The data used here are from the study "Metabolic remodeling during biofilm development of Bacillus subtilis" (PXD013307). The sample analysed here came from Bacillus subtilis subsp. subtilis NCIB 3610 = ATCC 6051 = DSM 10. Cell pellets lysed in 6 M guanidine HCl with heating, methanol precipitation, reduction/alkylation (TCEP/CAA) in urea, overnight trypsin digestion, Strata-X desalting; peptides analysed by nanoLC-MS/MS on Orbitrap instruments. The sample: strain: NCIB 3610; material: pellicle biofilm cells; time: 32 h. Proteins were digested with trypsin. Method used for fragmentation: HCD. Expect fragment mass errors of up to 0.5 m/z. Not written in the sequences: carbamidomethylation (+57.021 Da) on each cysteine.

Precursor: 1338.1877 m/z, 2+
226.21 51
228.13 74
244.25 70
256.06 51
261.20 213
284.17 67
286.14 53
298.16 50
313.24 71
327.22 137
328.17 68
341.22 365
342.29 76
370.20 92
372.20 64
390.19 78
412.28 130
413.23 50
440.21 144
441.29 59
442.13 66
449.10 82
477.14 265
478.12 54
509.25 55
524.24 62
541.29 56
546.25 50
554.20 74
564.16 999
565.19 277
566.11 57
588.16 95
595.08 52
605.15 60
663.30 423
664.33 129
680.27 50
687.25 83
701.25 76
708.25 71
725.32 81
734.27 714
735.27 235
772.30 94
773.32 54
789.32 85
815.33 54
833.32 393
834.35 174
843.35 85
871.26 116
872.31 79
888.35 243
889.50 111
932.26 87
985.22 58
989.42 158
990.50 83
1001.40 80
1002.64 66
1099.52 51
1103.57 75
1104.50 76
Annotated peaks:
261.20,y2 +NK
390.19,y3 +E
477.14,y4 +S
564.16,y5 +S
663.30,y6 +V
734.27,y7 +A
833.32,y8 +V
932.26,y9 +V
989.42,y10 +G
1103.57,y11 +N
284.17,b3 +AIV
341.22,b4 +G
440.21,b5 +V
554.20,b6 +N
725.32,b8 +GN
888.35,b9 +Y
1001.40,b10 +I
546.25,y5-H2O
815.33,y8-H2O
708.25,b8-NH3
871.26,b9-NH3
256.06,a3
313.24,a4
412.28,a5
441.29,b5 M+1
478.12,y4 M+1
565.19,y5 M+1
664.33,y6 M+1
735.27,y7 M+1
834.35,y8 M+1
872.31,b9-NH3 M+1
889.50,b9 M+1
990.50,y10 M+1
Hits:
* AIVGVNGNYINIQDTNGVVAVSSENK (99%)
Molecular formula: C114H187N33O41; Intensity explained: 74%; Bond coverage: 17 of 25; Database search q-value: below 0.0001; Residues whose order the peaks leave open: A1-V3, G7-N8, N11-T15, N25-K26